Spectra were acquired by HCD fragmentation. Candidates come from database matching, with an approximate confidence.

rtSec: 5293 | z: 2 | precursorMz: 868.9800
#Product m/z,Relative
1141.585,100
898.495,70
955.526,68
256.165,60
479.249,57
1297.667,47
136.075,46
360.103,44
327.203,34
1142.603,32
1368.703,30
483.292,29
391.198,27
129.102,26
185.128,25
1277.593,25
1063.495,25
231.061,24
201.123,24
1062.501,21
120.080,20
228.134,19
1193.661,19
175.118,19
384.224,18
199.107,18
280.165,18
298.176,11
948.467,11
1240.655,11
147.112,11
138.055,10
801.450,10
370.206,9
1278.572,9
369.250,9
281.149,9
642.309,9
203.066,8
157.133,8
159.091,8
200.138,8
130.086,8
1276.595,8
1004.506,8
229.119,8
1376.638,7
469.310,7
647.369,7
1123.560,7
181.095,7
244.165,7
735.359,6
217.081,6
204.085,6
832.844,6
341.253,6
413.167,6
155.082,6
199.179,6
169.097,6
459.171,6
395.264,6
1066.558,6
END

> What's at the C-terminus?
Lysine, written K.

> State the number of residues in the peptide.
19 residues.

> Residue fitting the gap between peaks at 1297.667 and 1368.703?
The gap equals 71.036 and corresponds to alanine (A), which has a residue mass of 71.037.

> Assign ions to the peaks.
* 1141.585 = y12+
* 898.495 = y9+
* 955.526 = y10+
* 256.165 = b3+
* 1297.667 = y14+
* 327.203 = internal-AALA
* 1368.703 = y15+
* 129.102 = y1-H2O+
* 185.128 = b2+
* 228.134 = internal-AGV
* 1240.655 = y13+
* 147.112 = y1+
* 801.450 = y8+
* 369.250 = b4+
* 157.133 = a2+
* 130.086 = y1-NH3+
* 647.369 = y6+
* 1123.560 = y12-H2O+
* 341.253 = a4+
* 1066.558 = y11-H2O+

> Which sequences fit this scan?
IAALAGVGEGPPGTLQGTK, firm

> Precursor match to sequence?
The mass error is -0.8 ppm, as the calculated m/z is 868.9807.